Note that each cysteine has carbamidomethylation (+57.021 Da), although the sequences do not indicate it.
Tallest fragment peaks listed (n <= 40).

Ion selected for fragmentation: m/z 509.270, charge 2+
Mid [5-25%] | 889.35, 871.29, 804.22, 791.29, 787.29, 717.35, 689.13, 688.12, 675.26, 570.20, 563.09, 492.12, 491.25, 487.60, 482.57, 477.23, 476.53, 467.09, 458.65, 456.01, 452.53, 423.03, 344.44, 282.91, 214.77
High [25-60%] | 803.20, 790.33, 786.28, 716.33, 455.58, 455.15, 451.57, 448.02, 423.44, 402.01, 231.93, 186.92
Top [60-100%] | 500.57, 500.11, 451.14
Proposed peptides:
- KVNIDTDGR, high
Modified residues: none | Formula: C41H72N14O16 | Calculated mass: 1016.5251 Da | Matched intensity: 34% | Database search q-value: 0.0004
Annotation:
y2: 231.93
y4: 448.02
b4: 455.15
precursor-18^2+: 500.11
y5: 563.09
b5: 570.20
b7: 786.28
b7 isotope: 787.29
y7: 790.33
y7 isotope: 791.29
y8-18: 871.29
y8: 889.35

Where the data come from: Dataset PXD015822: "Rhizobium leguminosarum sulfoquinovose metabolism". The origin of the sample is Rhizobium cf. leguminosarum. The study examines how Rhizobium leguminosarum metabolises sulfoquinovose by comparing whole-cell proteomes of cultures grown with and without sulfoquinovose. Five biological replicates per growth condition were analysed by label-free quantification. The protease used was trypsin. Mass spectrometer: LTQ Orbitrap Elite. Fragmentation method: CID. Fragment masses are of low resolution, good to about 0.5 m/z.